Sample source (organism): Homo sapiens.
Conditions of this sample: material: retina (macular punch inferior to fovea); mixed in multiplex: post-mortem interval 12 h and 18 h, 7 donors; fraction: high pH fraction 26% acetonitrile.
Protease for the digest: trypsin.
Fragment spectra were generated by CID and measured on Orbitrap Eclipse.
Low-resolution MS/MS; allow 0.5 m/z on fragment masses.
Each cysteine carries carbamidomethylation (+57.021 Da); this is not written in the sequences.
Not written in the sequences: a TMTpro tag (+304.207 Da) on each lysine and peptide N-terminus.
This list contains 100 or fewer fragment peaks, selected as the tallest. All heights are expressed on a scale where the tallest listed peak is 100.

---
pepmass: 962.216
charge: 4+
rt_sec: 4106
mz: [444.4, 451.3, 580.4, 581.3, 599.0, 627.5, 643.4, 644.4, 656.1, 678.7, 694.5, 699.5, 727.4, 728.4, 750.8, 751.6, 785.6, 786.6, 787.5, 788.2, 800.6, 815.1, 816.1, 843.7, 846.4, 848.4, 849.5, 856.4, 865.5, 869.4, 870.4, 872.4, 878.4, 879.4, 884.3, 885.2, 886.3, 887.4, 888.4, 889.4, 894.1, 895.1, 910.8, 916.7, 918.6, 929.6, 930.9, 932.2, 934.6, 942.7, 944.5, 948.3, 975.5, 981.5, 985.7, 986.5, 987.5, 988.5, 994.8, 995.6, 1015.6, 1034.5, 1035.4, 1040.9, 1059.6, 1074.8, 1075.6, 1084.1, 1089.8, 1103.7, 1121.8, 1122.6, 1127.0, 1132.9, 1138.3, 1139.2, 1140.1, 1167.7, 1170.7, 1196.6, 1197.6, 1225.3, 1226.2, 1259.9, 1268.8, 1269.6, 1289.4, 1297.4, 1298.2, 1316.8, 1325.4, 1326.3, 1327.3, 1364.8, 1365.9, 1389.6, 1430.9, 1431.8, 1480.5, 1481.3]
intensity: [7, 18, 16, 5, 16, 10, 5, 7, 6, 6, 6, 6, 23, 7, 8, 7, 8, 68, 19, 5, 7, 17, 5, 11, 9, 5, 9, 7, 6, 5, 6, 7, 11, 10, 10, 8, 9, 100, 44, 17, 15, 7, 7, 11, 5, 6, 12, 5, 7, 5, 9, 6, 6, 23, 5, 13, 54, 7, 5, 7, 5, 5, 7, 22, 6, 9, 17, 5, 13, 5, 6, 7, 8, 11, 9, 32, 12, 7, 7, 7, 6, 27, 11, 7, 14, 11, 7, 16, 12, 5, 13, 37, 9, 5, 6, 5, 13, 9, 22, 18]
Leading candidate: VQSTELCAGHLAGGTDSCQGDSGGPLVCFEK (confident)
Molecular formula: C148[13C]14H259N41[15N]4O56S3 | Matched intensity: 46% | Cleavages seen: 17 of 30 | Source protein: Plasminogen (PLG, P00747) | Neutral mass: 3844.835 Da | Residues the ladder does not order: V1-C7, A8-L11, D16-Q19, P25-L26
Fragment assignments:
y4 887.4
b12^2 786.6
y4+i 888.4
b19^2 1139.2
b21^2 1225.3
y3 727.4
b27^2 1480.5
y1 451.3
b13^2 815.1
y2 580.4
b23^2 1297.4
y7^2 599.0
b15^2 894.1
b22^2 1268.8
y5 986.5
b26^2 1430.9
b14^2 843.7
y8^2 627.5
b5 or y13^2 849.5
b6-H2O 944.5
y19^2 1138.3
b11^2 750.8
y3+i 728.4
y7 1196.6
b20^2 1167.7
b7 1122.6
y7+i 1197.6
y4-NH3 870.4
y4-H2O 869.4
y2+i 581.3